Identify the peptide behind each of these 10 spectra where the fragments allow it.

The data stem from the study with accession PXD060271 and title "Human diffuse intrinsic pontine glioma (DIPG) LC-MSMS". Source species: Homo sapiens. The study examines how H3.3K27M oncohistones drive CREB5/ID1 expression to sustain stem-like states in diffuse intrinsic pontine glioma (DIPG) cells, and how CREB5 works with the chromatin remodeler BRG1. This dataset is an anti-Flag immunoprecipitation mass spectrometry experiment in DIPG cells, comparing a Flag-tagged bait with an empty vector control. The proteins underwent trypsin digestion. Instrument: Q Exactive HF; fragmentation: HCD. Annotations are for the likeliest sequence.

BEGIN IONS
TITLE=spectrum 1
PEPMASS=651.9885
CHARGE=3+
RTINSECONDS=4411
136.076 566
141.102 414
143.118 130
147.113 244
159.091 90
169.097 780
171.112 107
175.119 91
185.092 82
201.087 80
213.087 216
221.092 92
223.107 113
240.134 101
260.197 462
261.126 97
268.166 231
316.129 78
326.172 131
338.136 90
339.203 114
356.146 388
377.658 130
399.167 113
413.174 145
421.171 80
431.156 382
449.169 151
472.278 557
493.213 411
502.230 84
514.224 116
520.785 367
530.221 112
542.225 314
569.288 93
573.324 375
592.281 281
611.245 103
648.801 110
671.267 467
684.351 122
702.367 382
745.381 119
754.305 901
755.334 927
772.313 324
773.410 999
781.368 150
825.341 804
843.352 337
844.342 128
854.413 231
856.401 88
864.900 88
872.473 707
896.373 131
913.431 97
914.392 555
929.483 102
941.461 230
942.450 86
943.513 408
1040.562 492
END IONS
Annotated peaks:
mz,ion
147.113,y1 +K
573.324,y5
773.410,y7 +EA
864.900,y15²⁺
913.431,y16²⁺ +P
943.513,b8
856.401,y15-NH3²⁺
136.076,imm. Y
Proposed peptide: KPYVLNDLEAEASLPEK and a calcium ion in place of two protons (+37.947 Da), position not fixed by the fragments (confidence 30%)

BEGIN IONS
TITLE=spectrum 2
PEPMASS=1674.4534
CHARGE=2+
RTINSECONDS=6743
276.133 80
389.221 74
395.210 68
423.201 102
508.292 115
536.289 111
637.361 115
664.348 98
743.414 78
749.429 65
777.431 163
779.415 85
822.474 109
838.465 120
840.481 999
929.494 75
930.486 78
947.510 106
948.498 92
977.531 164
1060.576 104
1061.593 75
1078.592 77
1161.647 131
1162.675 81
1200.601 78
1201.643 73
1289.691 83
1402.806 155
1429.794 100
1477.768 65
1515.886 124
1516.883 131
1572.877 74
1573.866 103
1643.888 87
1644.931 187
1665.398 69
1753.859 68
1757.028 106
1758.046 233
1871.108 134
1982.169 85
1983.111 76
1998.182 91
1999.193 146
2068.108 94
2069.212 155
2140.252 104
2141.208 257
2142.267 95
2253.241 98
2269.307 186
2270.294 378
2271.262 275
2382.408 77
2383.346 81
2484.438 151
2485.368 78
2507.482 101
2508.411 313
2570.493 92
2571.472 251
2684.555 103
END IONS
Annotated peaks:
mz,ion
840.481,y8
977.531,y9 +H
1161.647,y11 +AL
1402.806,y13 +LQ
1515.886,y14 +I
1644.931,y15 +Q[Deamidated]
1758.046,y16 +L
1871.108,y17 +L
1999.193,y18 +Q
2141.208,y20 +AA
2270.294,y21 +E
2383.346,y22 +I
2484.438,y23 +T
2571.472,y24 +S
2684.555,y25 +L
276.133,b3 +GFA
423.201,b4 +F
536.289,b5 +I
664.348,b6 +Q
777.431,b7 +L
1078.592,b10 +STI
1477.768,b14
2508.411,b23
1572.877,b29²⁺
822.474,y8-H2O
1982.169,y18-NH3
2253.241,y21-NH3
947.510,b9-H2O
948.498,b9-NH3
1060.576,b10-H2O
395.210,a4
508.292,a5
1665.398,precursor-H2O²⁺
389.221,int FIQ
637.361,int PPLTID
1516.883,y14 iso1
Proposed peptide: GFAFIQLSTIEAAQLLQ[Deamidated]ILQALHPPLTIDGK (confidence 85%)
Theoretical neutral mass: 3346.8541 Da; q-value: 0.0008; Source protein: Isoform 2 of RNA-binding protein 10 (RBM10, P98175-2)

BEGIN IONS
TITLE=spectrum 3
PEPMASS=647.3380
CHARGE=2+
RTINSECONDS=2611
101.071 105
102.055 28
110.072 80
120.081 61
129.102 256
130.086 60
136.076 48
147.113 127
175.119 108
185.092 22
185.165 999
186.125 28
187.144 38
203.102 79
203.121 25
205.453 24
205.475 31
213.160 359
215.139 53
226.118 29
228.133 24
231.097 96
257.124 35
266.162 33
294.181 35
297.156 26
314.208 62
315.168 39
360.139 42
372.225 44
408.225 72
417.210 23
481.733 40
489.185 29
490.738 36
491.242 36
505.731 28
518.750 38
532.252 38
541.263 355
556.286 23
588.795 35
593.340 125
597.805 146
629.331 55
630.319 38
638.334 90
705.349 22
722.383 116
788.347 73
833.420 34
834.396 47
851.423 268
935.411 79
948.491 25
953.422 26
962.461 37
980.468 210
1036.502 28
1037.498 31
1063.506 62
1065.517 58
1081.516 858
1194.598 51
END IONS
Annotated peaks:
mz,ion
147.113,y1 +K
294.181,y2 +F
408.225,y3 +N
593.340,y4 +K[Carbamidomethyl]
722.383,y5 +E
851.423,y6 +E
980.468,y7 +E
490.738,y7²⁺
1081.516,y8 +T
541.263,y8²⁺
1194.598,y9 +I
597.805,y9²⁺
213.160,b2 +VI
314.208,b3 +T
129.102,y1-H2O
130.086,y1-NH3
833.420,y6-H2O
834.396,y6-NH3
417.210,y6-H2O²⁺
962.461,y7-H2O
481.733,y7-H2O²⁺
1063.506,y8-H2O
532.252,y8-H2O²⁺
588.795,y9-H2O²⁺
185.165,a2
638.334,precursor-H2O²⁺
187.144,int IT-CO
203.102,int TE-CO
215.139,int IT
231.097,int TE
297.156,int EK[Carbamidomethyl]-H2O
315.168,int EK[Carbamidomethyl]
360.139,int TEE
489.185,int TEEE
102.055,imm. E
120.081,imm. F
491.242,y7²⁺ iso1
Proposed peptide: VITEEEK[Carbamidomethyl]NFK (confidence 75%)

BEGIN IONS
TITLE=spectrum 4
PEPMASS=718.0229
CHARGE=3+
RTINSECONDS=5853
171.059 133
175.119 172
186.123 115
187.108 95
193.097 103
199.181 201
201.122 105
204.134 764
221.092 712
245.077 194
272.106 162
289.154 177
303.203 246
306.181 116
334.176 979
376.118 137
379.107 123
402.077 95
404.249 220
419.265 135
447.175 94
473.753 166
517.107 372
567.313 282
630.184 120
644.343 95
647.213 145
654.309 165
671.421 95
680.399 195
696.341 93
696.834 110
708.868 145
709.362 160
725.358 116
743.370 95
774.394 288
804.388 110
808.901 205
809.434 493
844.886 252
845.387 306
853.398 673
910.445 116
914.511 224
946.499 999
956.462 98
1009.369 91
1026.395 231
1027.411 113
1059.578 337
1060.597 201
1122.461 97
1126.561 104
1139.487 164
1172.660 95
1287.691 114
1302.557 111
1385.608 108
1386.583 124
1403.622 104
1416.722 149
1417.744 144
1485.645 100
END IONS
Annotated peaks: no assignments
Proposed peptide: unknown

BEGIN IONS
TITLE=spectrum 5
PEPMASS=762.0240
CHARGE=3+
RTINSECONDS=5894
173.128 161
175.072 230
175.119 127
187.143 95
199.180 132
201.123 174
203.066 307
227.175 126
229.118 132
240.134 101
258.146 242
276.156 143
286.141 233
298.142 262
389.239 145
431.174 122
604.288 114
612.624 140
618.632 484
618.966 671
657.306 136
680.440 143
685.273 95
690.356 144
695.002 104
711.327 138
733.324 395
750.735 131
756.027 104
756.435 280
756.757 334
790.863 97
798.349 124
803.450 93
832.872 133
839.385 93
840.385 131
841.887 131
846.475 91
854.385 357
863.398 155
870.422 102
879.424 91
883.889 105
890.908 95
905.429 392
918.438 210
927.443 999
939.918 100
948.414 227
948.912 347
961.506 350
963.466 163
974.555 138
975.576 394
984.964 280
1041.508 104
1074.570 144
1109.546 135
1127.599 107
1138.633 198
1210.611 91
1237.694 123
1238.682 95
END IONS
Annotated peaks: no assignments
Proposed peptide: unidentified

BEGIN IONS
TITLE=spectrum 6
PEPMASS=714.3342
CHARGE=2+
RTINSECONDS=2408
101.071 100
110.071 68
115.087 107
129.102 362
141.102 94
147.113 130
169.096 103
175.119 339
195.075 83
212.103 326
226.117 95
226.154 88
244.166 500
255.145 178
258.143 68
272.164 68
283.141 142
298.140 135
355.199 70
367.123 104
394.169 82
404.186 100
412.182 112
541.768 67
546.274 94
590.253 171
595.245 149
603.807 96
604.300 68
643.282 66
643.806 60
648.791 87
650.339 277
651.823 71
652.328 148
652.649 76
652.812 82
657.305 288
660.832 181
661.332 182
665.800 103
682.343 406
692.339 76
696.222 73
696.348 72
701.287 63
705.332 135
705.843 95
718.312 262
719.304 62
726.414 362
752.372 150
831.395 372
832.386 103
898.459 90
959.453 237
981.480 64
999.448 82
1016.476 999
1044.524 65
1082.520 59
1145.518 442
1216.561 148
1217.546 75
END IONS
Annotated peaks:
mz,ion
175.119,y1 +R
404.186,y3 +ND
590.253,y4 +E[Carbamidomethyl]
718.312,y5 +Q
831.395,y6 +L
959.453,y7 +Q
1016.476,y8 +G
1145.518,y9 +E
1216.561,y10 +A
657.305,y11²⁺ +P
212.103,b3 +GGP
283.141,b4 +A
412.182,b5 +E
701.287,y5-NH3
999.448,y8-NH3
648.791,y11-NH3²⁺
394.169,b5-H2O
692.339,b8-H2O
255.145,a4
141.102,int PA-CO
169.096,int PA
226.117,int GPA
298.140,int PAE
101.071,imm. Q
Proposed peptide: GGPAEGQLQE[Carbamidomethyl]NDR (confidence 70%)

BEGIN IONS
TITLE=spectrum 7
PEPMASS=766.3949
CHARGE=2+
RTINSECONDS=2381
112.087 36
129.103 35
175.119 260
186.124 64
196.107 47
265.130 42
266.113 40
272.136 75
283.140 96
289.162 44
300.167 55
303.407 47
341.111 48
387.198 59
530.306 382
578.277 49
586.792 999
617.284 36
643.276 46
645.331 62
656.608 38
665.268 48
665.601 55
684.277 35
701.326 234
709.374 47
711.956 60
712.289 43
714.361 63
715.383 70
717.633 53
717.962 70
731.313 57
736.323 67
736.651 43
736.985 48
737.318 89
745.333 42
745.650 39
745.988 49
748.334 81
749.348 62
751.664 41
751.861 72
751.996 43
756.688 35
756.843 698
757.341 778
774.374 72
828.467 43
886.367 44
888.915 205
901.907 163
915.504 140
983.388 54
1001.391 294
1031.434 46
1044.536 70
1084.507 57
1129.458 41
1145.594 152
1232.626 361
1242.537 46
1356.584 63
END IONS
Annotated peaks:
mz,ion
175.119,y1 +R
715.383,y6
828.467,y7 +L
915.504,y8 +S
1044.536,y9 +E
1145.594,y10 +T
1232.626,y11 +S
709.374,y12²⁺ +K[Carbamidomethyl]
300.167,b2 +NK[Carbamidomethyl]
387.198,b3 +S
617.284,b5 +TE
283.140,b2-NH3
112.087,imm. R-NH3
Proposed peptide: NK[Carbamidomethyl]STESLQANVQR (confidence 75%)

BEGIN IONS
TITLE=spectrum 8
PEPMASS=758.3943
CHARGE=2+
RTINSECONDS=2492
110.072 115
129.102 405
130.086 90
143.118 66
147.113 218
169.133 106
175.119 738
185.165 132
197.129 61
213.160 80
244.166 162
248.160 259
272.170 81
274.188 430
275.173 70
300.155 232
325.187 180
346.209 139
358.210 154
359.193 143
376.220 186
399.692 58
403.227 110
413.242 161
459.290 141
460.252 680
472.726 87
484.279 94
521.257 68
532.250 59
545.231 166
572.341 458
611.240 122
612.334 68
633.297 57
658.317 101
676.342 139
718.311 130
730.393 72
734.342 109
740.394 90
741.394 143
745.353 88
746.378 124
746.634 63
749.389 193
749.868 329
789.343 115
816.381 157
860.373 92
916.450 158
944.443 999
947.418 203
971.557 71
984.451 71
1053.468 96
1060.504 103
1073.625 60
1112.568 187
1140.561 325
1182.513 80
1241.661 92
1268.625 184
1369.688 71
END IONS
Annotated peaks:
mz,ion
147.113,y1 +K
248.160,y2 +T
376.220,y3 +Q
572.341,y5 +PV
971.557,y9
545.231,b4
658.317,b5 +L
745.353,b6 +S
816.381,b7 +A
944.443,b8 +Q
472.726,b8²⁺
521.257,b9²⁺ +P
1140.561,b10 +V
1268.625,b11 +Q
1369.688,b12 +T
129.102,y1-H2O
130.086,y1-NH3
358.210,y3-H2O
359.193,y3-NH3
399.692,b7-H2O²⁺
676.342,b12-H2O²⁺
916.450,a8
1112.568,a10
749.389,precursor-H2O²⁺
169.133,int PV-CO
197.129,int PV
325.187,int QPV
Proposed peptide: SRE[Carbamidomethyl]DLSAQPVQTK (confidence 35%); else SRED[Carbamidomethyl]LSAQPVQTK (confidence 15%); else [Carbamidomethyl]-SREDLSAQPVQTK (confidence 15%)
Localization is not certain.

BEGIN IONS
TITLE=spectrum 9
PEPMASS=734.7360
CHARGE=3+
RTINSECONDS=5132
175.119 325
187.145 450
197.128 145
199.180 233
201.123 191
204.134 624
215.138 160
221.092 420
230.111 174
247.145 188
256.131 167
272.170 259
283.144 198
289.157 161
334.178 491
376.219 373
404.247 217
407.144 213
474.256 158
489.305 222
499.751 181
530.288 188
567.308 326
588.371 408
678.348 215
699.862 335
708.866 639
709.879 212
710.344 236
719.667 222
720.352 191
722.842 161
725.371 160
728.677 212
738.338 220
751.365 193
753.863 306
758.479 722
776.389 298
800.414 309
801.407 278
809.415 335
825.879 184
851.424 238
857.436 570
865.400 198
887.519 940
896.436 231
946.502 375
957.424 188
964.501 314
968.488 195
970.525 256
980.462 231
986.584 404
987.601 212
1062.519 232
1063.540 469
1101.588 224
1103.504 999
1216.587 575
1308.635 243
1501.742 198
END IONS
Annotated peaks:
mz,ion
376.219,y3 +TQK
489.305,y4 +L
588.371,y5 +V
758.479,y7 +GL
887.519,y8 +E
986.584,y9 +V
800.414,b8
1103.504,b10 +C[Carbamidomethyl]E[Methyl]
1216.587,b11 +L
722.842,b13²⁺ +VE
751.365,b14²⁺ +G
857.436,b16²⁺ +LV
964.501,b18²⁺ +LT
1101.588,precursor²⁺
Proposed peptide: KLGGTIDDC[Carbamidomethyl]E[Methyl]LVEGLVLTQK (confidence 75%); else KLGGTID[Methyl]DC[Carbamidomethyl]ELVEGLVLTQK (confidence 5%); else KLGGTIDD[Methyl]C[Carbamidomethyl]ELVEGLVLTQK (confidence 5%)
Localization is not certain.
Source protein: T-complex protein 1 subunit delta (CCT4, P50991)

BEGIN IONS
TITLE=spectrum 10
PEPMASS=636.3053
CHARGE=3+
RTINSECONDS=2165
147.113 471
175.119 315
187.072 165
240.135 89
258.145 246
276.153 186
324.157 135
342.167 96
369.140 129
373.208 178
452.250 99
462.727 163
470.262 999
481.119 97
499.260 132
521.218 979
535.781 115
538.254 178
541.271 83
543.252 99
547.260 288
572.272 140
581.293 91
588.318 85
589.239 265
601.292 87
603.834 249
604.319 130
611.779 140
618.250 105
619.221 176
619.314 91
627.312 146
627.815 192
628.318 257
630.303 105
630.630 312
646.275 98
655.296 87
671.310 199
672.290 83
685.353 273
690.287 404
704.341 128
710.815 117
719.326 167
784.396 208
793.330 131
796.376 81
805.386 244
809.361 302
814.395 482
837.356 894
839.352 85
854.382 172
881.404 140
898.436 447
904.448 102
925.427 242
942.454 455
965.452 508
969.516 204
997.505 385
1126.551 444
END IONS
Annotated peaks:
mz,ion
147.113,y1 +K
276.153,y2 +E
373.208,y3 +P
470.262,y4 +P
685.353,y6 +SQ
814.395,y7 +E
942.454,y8 +Q
535.781,y9²⁺ +K
589.239,b4
690.287,b5 +T
837.356,b6 +F
965.452,b7 +K
547.260,b8²⁺ +Q
611.779,b9²⁺ +E
655.296,b10²⁺ +S
719.326,b11²⁺ +Q
258.145,y2-H2O
452.250,y4-H2O
581.293,y5-NH3
925.427,y8-NH3
462.727,y8-H2O²⁺
538.254,b8-H2O²⁺
710.815,b11-NH3²⁺
809.361,a6
630.303,precursor-H2O³⁺
630.630,precursor-NH3³⁺
324.157,int PPE
Proposed peptide: C[Carbamidomethyl]R[Methyl]EETFKQESQPPEK (confidence 45%); else C[Carbamidomethyl]RE[Methyl]ETFKQESQPPEK (confidence 25%); else C[Carbamidomethyl]REE[Methyl]TFKQESQPPEK (confidence 20%)
Localization is not certain.
Source protein: Centrosomal protein of 170 kDa (CEP170, Q5SW79)